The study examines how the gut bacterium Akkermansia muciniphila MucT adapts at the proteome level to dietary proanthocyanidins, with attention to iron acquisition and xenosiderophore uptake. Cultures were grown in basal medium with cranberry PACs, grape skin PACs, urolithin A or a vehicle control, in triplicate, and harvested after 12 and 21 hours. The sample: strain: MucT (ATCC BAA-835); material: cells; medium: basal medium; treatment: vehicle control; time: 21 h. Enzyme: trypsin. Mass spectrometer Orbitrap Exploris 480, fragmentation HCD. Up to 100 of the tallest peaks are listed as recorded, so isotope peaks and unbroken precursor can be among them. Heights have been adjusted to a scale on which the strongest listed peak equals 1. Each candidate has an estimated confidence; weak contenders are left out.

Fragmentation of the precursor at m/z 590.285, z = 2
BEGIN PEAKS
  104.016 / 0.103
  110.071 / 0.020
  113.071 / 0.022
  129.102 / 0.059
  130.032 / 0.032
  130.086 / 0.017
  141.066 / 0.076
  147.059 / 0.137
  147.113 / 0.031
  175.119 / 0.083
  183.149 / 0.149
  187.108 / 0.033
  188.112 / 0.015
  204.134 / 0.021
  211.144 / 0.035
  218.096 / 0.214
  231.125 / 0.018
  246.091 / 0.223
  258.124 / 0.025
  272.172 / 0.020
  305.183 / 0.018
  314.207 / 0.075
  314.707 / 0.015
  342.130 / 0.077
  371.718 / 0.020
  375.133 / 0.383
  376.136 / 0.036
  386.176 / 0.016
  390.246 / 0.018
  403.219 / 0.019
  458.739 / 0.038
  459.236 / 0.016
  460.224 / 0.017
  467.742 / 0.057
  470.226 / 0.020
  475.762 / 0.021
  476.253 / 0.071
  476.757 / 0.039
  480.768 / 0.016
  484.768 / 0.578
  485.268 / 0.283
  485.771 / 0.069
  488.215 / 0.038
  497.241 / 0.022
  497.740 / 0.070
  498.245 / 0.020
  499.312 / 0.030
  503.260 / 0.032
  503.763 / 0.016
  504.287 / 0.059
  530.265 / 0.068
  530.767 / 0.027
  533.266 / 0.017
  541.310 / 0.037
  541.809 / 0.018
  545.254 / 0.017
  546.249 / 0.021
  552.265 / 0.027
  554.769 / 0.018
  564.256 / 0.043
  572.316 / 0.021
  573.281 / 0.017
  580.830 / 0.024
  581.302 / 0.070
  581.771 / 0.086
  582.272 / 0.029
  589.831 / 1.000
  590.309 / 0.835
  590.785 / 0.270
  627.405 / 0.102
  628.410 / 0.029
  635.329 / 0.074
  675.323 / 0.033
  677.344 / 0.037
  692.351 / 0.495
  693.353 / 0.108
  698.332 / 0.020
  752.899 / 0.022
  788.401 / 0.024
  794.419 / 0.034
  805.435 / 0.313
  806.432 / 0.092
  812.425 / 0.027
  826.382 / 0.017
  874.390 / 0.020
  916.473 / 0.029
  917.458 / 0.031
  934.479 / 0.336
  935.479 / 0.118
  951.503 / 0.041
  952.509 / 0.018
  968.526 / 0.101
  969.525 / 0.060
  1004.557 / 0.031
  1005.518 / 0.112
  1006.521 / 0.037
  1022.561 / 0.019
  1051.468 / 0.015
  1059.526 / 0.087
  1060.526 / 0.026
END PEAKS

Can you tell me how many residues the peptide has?
10 residues in total.

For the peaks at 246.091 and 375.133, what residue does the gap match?
Measured gap 129.042 versus residue mass 129.043: a match to glutamate (E).

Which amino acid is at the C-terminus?
K, lysine.

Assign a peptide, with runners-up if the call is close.
C(+71.04)AELGMNSRK
Certainty: 90%
Alternative assignments: none in contention

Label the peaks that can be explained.
y6 at 692.351, b3 at 375.133, y8 at 934.479, y7 at 805.435, b2 at 246.091, a2 at 218.096, a1 at 147.059, y8 isotope at 935.479, y9 at 1005.518, y6 isotope at 693.353, y7 isotope at 806.432, p-NH3++ at 581.771, y5 at 635.329, y4 at 504.287, y1-H2O at 129.102, y8++ at 467.742, y8-H2O++ at 458.739, b4 at 488.215, y9 isotope at 1006.521, b3 isotope at 376.136, y6-NH3 at 675.323, y9++ at 503.260, y8-NH3 at 917.458, y1 at 147.113, p-NH3++ isotope at 582.272, y8-H2O at 916.473, y7-NH3 at 788.401, y7++ at 403.219, y3 at 390.246, y1-NH3 at 130.086, a4 at 460.224, y9++ isotope at 503.763

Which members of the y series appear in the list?
y1, y3, y4, y5, y6, y7, y8 and y9.

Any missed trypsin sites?
Yes; the enzyme missed 1, after R9.

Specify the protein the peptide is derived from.
Bifunctional protein FolD (folD, B2UM17), residues 55 to 64.

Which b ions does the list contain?
b2, b3 and b4.